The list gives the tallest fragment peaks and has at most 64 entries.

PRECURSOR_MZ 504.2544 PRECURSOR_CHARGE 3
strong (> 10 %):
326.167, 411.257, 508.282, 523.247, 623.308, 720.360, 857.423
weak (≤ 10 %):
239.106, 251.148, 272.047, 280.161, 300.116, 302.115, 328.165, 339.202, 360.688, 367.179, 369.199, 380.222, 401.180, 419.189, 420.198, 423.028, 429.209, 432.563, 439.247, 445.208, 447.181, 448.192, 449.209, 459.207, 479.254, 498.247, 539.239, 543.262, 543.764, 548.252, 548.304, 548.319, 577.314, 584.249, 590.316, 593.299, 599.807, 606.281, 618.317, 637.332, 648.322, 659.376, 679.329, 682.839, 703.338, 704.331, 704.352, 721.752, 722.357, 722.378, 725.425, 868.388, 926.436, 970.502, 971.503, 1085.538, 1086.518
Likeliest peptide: QSPLDIHPDSFVR - 0.99
Modified residues: none
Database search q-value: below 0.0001
Neutral mass: 1509.741 Da
Order not shown by the fragments: Q1-S2, S10-R13
Matched peaks: 251.148 IH internal, 300.116 PDS internal, 326.167 PLD internal, 360.688 y6^2+, 429.209 y7^2+, 447.181 PDSF internal, 479.254 LDIH internal, 498.247 precursor-18^3+, 508.282 y4, 523.247 b5-18, 543.262 y9^2+, 543.764 y9^2+ isotope, 599.807 y10^2+, 606.281 y5-17, 623.308 y5, 648.322 y11^2+, 682.839 y12-18^2+, 703.338 y6-17, 720.360 y6, 857.423 y7, 970.502 y8, 971.503 y8 isotope, 1085.538 y9

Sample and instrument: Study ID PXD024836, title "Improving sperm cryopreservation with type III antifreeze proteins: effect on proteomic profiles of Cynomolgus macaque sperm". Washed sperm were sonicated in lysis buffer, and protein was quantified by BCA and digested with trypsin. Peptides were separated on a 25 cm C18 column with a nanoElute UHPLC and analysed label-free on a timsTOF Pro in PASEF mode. Recorded for this sample: organism: Macaca fascicularis; material: sperm. Proteins were cut into peptides with trypsin. MS/MS acquired on timsTOF Pro.